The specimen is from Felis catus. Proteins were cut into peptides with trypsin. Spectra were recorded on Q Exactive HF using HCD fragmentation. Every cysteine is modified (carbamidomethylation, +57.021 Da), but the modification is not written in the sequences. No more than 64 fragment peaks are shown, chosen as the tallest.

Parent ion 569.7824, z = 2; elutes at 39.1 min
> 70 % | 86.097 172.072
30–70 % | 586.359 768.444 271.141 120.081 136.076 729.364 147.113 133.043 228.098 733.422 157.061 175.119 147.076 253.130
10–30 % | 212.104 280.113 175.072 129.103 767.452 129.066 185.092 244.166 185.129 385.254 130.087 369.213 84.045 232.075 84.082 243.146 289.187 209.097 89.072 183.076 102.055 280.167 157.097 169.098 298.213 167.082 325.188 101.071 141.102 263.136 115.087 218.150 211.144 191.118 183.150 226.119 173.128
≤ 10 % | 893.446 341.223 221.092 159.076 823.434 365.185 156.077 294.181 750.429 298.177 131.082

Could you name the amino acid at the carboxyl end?
Lysine [K].

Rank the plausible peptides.
SSACFPSIAAK (firm, 99%)

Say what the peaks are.
84.08 = Imm-K-17 | 86.10 = Imm-L/I | 120.08 = Imm-F | 129.10 = y1-18 | 130.09 = y1-17 | 133.04 = Imm-C(cam) | 147.08 = a2 | 147.11 = y1 | 157.06 = b2-18 | 175.07 = b2 | 218.15 = y2 | 228.10 = b3-18 | 280.17 = int. PSI-18 | 289.19 = y3 | 298.18 = int. PSI | 369.21 = int. PSIA | 586.36 = y6 | 733.42 = y7 | 893.45 = y8

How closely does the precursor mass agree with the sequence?
The expected m/z is 569.7817, making the error +1.2 ppm.